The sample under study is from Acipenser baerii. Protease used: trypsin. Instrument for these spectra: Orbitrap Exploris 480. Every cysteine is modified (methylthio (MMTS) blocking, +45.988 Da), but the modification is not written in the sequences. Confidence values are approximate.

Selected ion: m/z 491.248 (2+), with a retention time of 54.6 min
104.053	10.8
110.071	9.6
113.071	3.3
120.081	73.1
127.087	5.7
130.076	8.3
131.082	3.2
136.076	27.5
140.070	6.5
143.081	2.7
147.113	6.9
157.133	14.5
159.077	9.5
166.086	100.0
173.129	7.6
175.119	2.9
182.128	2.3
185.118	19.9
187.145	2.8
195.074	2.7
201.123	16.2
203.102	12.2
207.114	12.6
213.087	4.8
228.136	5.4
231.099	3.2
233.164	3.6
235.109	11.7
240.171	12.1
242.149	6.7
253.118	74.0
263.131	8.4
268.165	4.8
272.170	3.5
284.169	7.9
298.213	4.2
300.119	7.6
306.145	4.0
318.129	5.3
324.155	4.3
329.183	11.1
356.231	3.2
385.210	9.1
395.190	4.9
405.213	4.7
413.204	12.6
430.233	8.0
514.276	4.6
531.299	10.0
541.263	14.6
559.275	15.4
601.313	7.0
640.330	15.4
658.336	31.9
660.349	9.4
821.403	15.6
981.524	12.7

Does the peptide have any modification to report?
No, none to report.

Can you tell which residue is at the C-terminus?
It is phenylalanine (F).

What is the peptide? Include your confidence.
ETSLQVASF - very strong, 99%

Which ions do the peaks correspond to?
| m/z | ion |
|---|---|
| 166.086 | y1 |
| 253.118 | y2 |
| 324.155 | y3 |
| 231.099 | b2 |
| 318.129 | b3 |
| 559.275 | b5 |
| 658.336 | b6 |
| 235.109 | y2-H2O |
| 306.145 | y3-H2O |
| 405.213 | y4-H2O |
| 213.087 | b2-H2O |
| 300.119 | b3-H2O |
| 413.204 | b4-H2O |
| 541.263 | b5-H2O |
| 640.330 | b6-H2O |
| 203.102 | a2 |
| 131.082 | int AS-CO |
| 159.077 | int AS |
| 173.129 | int SL-CO |
| 201.123 | int SL |
| 228.136 | int QV |
| 242.149 | int LQ |
| 329.183 | int SLQ |
| 120.081 | Imm-F |

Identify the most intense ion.
The ion at m/z 166.086 is y1, corresponding to the last residue (F), charge 1+.

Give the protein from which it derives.
Guanylate cyclase (EOD39_8564, A0A662YZ26, Acipenser ruthenus), residues 1866 to 1874; it is shared, with other genes numbering 6.

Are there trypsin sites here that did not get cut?
Count: 0.